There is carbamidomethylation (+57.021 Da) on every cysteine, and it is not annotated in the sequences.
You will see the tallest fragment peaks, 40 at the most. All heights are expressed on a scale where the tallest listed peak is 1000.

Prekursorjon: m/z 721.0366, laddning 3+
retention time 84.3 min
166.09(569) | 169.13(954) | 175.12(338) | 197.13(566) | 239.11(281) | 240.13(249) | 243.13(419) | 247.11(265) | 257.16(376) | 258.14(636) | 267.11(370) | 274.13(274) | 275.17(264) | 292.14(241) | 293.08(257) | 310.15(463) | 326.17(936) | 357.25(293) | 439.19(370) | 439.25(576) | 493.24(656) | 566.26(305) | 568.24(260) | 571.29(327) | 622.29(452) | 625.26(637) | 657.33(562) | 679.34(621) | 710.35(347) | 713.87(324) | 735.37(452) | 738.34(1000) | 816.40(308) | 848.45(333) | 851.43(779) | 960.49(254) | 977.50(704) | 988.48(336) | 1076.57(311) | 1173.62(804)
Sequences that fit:
1) ATHEEGILHPVEIIESMQK (confident, 99%)
Mods: none
Chemical formula: C94H153N25O31S
Mass error: -0.2 ppm
Stretches of unproven order: A1-H3, S16-M17, Q18-K19
Identified fragments:
166.09(569) (unassigned) | 169.13(954) (internal PV-CO) | 175.12(338) (unassigned) | 197.13(566) (internal PV) | 239.11(281) (internal TH) | 240.13(249) (unassigned) | 243.13(419) (internal EI) | 247.11(265) (unassigned) | 257.16(376) (y2-H2O) | 258.14(636) (y2-NH3) | 267.11(370) (internal HE) | 274.13(274) (unassigned) | 275.17(264) (y2) | 292.14(241) (b3-H2O) | 293.08(257) (unassigned) | 310.15(463) (b3) | 326.17(936) (internal PVE) | 357.25(293) (unassigned) | 439.19(370) (b4) | 439.25(576) (internal PVEI) | 493.24(656) (y4) | 566.26(305) (unassigned) | 568.24(260) (b5) | 571.29(327) (unassigned) | 622.29(452) (y5) | 625.26(637) (b6) | 657.33(562) (b12 2+) | 679.34(621) (unassigned) | 710.35(347) (a7) | 713.87(324) (b13 2+) | 735.37(452) (y6) | 738.34(1000) (b7) | 816.40(308) (unassigned) | 848.45(333) (y7) | 851.43(779) (b8) | 960.49(254) (a9) | 977.50(704) (y8) | 988.48(336) (b9) | 1076.57(311) (y9) | 1173.62(804) (y10)

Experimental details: Species sampled: Staphylococcus aureus. Recorded for this sample: strain: SA191REV (sequence type 239); material: cells; medium: LB. Protease for the digest: trypsin. The spectra were recorded on Q Exactive HF.